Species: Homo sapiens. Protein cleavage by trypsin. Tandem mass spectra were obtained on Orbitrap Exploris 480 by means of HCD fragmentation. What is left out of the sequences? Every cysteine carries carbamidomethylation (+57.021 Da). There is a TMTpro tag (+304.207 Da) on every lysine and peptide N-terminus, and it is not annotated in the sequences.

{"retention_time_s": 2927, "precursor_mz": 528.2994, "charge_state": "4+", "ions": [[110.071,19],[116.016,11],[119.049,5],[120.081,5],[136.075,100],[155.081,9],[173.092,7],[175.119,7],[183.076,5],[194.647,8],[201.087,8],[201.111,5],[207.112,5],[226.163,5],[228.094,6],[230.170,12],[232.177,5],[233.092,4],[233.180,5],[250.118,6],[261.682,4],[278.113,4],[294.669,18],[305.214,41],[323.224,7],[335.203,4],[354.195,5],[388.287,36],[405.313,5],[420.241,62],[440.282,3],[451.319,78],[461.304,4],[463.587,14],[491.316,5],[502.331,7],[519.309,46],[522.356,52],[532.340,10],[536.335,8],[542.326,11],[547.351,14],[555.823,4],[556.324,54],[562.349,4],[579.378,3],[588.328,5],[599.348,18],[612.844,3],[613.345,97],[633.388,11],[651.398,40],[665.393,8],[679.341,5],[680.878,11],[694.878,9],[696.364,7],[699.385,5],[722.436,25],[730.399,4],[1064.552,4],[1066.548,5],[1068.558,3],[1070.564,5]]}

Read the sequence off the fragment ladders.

Precursor record: m/z 528.2994 | charge 4+ | neutral mass 2109.168 Da.

y ions, from the C-terminus, starting at water plus a proton (19.018):
y1 451.319: +432.301 = K(+304.21)
y2 522.356: +71.037 = A
y3 651.398: +129.042 = E
y4 722.436: +71.038 = A
Beyond the last y ion, up to the whole peptide (MH+): 1387.74 = residues not identified by this step

Here is the b series, read from the N-terminus and starting from a proton (1.007):
b1 420.241: +419.234 = D with the terminal +304.21
b2 519.309: +99.068 = V
b3 679.341: +160.032 = C(+57.02)

b 679.341 plus y 722.436 differs from the neutral mass plus two protons by 709.41 = residues not identified by this step

Combined: DVC<709.41>AEAK. These steps give only the mass of each gap.

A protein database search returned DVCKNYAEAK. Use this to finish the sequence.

709.41 = K[+304.2071]NY (calculated 709.408)
Calculated mass 2109.171 Da; observed 2109.168 Da.

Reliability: 0.99
Fragment ions: Y immonium (136.075) | internal AE-28 (173.092) | internal AE-18 (183.076) | internal AE (201.087) | y1^2 (226.163) | internal NY-28 (250.118) | y2^2 (261.682) | internal NY (278.113) | tag ion (305.214) | b1 (420.241) | y1 (451.319) | a2 (491.316) | b2 (519.309) | y2 (522.356) | internal KN (547.351) | b4^2 (556.324) | b5^2 (613.345) | y3-18 (633.388) | y3 (651.398) | b3 (679.341) | b6^2 (694.878) | y4 (722.436) | b7^2 (730.399)